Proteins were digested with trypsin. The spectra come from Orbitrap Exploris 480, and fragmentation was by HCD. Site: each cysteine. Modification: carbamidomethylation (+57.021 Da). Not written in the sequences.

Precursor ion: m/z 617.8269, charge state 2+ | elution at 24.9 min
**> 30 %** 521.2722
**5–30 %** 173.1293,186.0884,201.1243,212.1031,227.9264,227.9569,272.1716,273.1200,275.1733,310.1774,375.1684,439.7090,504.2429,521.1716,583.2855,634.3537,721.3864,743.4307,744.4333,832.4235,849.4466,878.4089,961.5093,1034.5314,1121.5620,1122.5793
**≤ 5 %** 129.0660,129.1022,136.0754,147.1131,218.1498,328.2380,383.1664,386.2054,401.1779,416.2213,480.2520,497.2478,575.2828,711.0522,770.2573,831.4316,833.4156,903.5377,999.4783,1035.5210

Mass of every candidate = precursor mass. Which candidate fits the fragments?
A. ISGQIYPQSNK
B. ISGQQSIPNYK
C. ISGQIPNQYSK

Choice B, ISGQQSIPNYK.

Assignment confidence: 0.99
Marked peaks: y4 521.27, y6 721.39, b2 201.12, y7 849.45, y10 1121.56, int(SGQ) 273.12, y7-NH3 832.42, a2 173.13, y5 634.35, int(GQ) 186.09, y9 1034.53, y2 310.18, int(PNY) 375.17, b6-H2O 583.29, y4-NH3 504.24, int(PN) 212.10, int(SGQQ) 401.18, y1-H2O 129.10, b4 386.21, y1 147.11, imm Y 136.08, y7-H2O 831.43, y7-H2O^2 416.22, y8-H2O^2 480.25